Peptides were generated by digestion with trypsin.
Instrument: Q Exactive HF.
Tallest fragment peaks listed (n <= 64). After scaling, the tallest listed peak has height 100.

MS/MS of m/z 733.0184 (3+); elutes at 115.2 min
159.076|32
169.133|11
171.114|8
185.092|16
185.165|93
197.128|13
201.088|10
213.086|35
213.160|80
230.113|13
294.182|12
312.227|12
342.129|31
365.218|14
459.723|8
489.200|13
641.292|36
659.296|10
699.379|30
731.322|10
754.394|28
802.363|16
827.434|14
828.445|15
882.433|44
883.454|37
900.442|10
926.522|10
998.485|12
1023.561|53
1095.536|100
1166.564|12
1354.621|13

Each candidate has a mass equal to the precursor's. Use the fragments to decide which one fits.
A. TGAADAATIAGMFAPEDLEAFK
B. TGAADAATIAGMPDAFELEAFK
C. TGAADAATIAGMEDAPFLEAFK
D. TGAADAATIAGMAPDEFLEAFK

The answer is TGAADAATIAGMAPDEFLEAFK, option D. b and y ions matched in the spectrum: 8 for A, 9 for B, 8 for C and 11 for D.

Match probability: 0.99
Annotated peaks:
294.182  y_2
365.218  y_3
883.454  y_7
998.485  y_8
1095.536  y_9
1166.564  y_10
1354.621  y_12
159.076  b_2
230.113  b_3
659.296  b_8
900.442  b_11
641.292  b_8-H2O
882.433  b_11-H2O
185.092  internal PD-CO
201.088  internal EA
213.086  internal PD
342.129  internal PDE
489.200  internal PDEF
731.322  internal PDEFLE